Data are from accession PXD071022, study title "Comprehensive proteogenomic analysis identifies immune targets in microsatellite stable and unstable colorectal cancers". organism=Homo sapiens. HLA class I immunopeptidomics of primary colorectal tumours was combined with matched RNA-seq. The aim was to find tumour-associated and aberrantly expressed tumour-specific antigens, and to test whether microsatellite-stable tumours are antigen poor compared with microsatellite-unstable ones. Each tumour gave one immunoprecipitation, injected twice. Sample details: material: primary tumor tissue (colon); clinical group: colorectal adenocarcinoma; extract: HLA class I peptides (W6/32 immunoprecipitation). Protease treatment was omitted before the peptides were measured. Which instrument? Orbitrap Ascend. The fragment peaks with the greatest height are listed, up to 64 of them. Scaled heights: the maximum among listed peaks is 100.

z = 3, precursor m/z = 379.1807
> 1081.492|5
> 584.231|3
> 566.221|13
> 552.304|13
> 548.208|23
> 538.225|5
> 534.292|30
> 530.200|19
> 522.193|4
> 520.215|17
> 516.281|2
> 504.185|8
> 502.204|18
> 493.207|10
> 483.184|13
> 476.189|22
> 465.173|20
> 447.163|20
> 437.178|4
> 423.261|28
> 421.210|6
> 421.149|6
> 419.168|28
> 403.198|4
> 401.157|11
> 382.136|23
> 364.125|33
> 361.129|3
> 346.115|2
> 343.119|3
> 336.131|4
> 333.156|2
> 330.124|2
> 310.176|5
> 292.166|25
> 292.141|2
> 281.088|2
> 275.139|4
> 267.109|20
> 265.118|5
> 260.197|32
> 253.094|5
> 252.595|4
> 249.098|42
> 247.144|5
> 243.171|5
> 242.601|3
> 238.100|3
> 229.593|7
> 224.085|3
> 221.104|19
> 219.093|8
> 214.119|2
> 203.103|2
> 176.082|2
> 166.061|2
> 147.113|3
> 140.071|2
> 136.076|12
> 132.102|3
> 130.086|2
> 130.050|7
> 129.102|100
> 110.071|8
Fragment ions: 132.102 -> y1; 260.197 -> y2; 423.261 -> y3; 552.304 -> y4; 267.109 -> b2; 382.136 -> b3; 483.184 -> b4; 584.231 -> b5; 243.171 -> y2-NH3; 534.292 -> y4-H2O; 249.098 -> b2-H2O; 364.125 -> b3-H2O; 465.173 -> b4-H2O; 566.221 -> b5-H2O; 403.198 -> int(EYK-H2O); 421.210 -> int(EYK); 110.071 -> immonium H; 136.076 -> immonium Y
Top candidate: EHDTTEYKL (prob. 99%)
PTMs: none; Formula: C49H74N12O19; Calculated monoisotopic mass: 1134.5193 Da; Share of listed intensity explained: 41%; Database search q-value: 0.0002; Precursor neutral mass: 1134.520 Da